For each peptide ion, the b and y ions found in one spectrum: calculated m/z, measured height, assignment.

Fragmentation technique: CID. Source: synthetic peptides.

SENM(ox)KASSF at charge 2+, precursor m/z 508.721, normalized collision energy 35
166.086 <41> <y1>
217.082 <39> <b2>
253.118 <65> <y2>
303.631 <2> <b5 2+>
331.125 <9> <b3>
340.150 <13> <y3>
382.666 <5> <b7 2+>
400.684 <100> <y7 2+>
411.187 <5> <y4>
426.182 <29> <b8 2+>
465.205 <11> <y8 2+>
478.160 <30> <b4>
539.282 <34> <y5>
606.255 <12> <b5>
677.292 <36> <b6>
686.318 <25> <y6>
764.324 <87> <b7>
800.361 <100> <y7>
851.356 <39> <b8>

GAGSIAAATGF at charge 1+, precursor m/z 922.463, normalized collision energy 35
457.241 <9> <b6>
466.230 <19> <y5>
528.278 <41> <b7>
537.267 <31> <y6>
599.315 <66> <b8>
650.351 <16> <y7>
700.362 <100> <b9>
737.383 <9> <y8>
757.384 <81> <b10>
794.404 <19> <y9>
865.441 <9> <y10>

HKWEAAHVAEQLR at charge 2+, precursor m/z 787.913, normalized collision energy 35
266.161 <12> <b2>
288.203 <2> <y2>
416.262 <9> <y3>
452.240 <5> <b3>
497.775 <2> <y9 2+>
515.765 <1> <b9 2+>
545.304 <8> <y4>
562.296 <2> <y10 2+>
581.283 <7> <b4>
616.341 <26> <y5>
644.315 <2> <b11 2+>
652.320 <8> <b5>
655.336 <24> <y11 2+>
700.857 <2> <b12 2+>
715.410 <19> <y6>
719.383 <61> <y12 2+>
723.357 <50> <b6>
852.469 <36> <y7>
860.416 <10> <b7>
923.506 <28> <y8>
959.485 <17> <b8>
994.543 <33> <y9>
1030.522 <6> <b9>
1123.585 <45> <y10>
1159.564 <8> <b10>
1287.623 <2> <b11>
1309.665 <100> <y11>
1400.707 <5> <b12>
1437.760 <2> <y12>

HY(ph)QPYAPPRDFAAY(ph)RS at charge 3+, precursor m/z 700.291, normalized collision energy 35
253.094 <1> <y3 2+>
262.151 <2> <y2>
381.096 <20> <b2>
397.665 <3> <y6 2+>
455.179 <2> <y7 2+>
469.184 <2> <b7 2+>
505.181 <1> <y3>
509.154 <6> <b3>
517.710 <2> <b8 2+>
533.229 <4> <y8 2+>
576.218 <3> <y4>
581.756 <15> <y9 2+>
595.761 <6> <b9 2+>
606.207 <2> <b4>
630.282 <100> <y10 2+>
647.255 <15> <y5>
653.274 <11> <b10 2+>
665.801 <30> <y11 2+>
726.808 <1> <b11 2+>
747.332 <7> <y12 2+>
762.327 <3> <b12 2+>
769.271 <9> <b5>
794.323 <16> <y6>
795.859 <48> <y13 2+>
797.846 <6> <b13 2+>
840.308 <38> <b6>
859.888 <1> <y14 2+>
909.350 <5> <y7>
919.360 <4> <b14 2+>
937.360 <3> <b7>
981.403 <16> <y15 2+>
1162.504 <1> <y9>
1259.557 <3> <y10>

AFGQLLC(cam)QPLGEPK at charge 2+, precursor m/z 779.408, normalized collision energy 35
244.166 <14> <y2>
373.208 <3> <y3>
404.193 <6> <b4>
430.230 <15> <y4>
517.277 <14> <b5>
543.314 <2> <y5>
577.816 <4> <y10 2+>
630.361 <25> <b6>
640.366 <49> <y6>
641.845 <15> <y11 2+>
670.356 <21> <y12 2+>
743.890 <4> <y13 2+>
768.425 <21> <y7>
790.392 <5> <b7>
918.450 <21> <b8>
928.456 <100> <y8>
1015.503 <1> <b9>
1041.540 <71> <y9>
1128.587 <15> <b10>
1154.624 <32> <y10>
1185.609 <7> <b11>
1314.651 <38> <b12>
1339.704 <3> <y12>

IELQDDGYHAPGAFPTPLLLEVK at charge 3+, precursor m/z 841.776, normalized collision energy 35
243.134 <3> <b2>
356.218 <3> <b3>
406.268 <1> <y7 2+>
484.277 <1> <b4>
488.308 <2> <y4>
505.318 <18> <y9 2+>
536.241 <1> <b9 2+>
571.759 <4> <b10 2+>
578.852 <16> <y10 2+>
599.304 <3> <b5>
601.392 <3> <y5>
614.371 <2> <y11 2+>
620.286 <4> <b11 2+>
684.315 <19> <b13 2+>
691.408 <29> <y13 2+>
714.476 <3> <y6>
726.927 <6> <y14 2+>
757.849 <67> <b14 2+>
795.456 <7> <y15 2+>
806.376 <3> <b15 2+>
811.529 <23> <y7>
856.899 <1> <b16 2+>
905.426 <8> <b17 2+>
912.576 <5> <y8>
961.968 <2> <b18 2+>
963.012 <15> <y18 2+>
1009.629 <100> <y9>
1018.510 <2> <b19 2+>
1020.525 <31> <y19 2+>
1071.474 <3> <b9>
1084.555 <24> <y20 2+>
1139.573 <4> <b21 2+>
1141.097 <81> <y21 2+>
1142.511 <42> <b10>
1156.698 <11> <y10>
1189.107 <2> <b22 2+>
1205.618 <7> <y22 2+>
1227.735 <2> <y11>
1284.756 <1> <y12>
1367.623 <11> <b13>
1381.809 <6> <y13>
1452.846 <1> <y14>
1514.691 <18> <b14>